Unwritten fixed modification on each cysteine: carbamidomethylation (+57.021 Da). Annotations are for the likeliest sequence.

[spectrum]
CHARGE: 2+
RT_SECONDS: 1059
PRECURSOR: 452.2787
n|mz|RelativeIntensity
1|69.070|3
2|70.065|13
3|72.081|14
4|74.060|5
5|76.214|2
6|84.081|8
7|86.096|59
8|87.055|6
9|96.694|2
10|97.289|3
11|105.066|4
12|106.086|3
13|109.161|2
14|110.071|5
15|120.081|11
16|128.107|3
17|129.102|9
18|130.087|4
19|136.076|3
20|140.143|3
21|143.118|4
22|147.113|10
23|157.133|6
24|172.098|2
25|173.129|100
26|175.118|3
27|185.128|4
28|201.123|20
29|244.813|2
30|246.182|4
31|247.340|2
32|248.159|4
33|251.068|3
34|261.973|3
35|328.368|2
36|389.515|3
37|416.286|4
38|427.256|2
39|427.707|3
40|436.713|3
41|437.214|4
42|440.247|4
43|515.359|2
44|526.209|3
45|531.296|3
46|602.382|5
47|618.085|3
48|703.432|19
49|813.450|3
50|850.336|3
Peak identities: 147.113 y1; 246.182 y2; 416.286 y4; 515.359 y5; 602.382 y6; 703.432 y7; 201.123 b2; 129.102 y1-H2O; 130.087 y1-NH3; 173.129 a2; 72.081 V immonium; 74.060 T immonium; 84.081 K-NH3 immonium; 86.096 L/I immonium
ID: SITSVGLVK 99%
Chemical formula: C40H74N10O13 | Theoretical neutral mass: 902.5437 Da | Intensity explained: 66% | Bond coverage: 6 of 8 | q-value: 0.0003 | Residues the ladder does not order: S1-I2, G6-L7

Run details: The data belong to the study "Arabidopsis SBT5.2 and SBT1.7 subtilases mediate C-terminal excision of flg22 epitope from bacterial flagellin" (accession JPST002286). The sample: organism: Arabidopsis thaliana; strain: Columbia; material: native 2D gel piece of submerged culture medium; genotype: wild type; medium: B5 liquid medium with 1% sucrose; extract: in-gel Lys-C/trypsin digest. The digesting enzyme was trypsin. These are HCD spectra acquired on Q Exactive.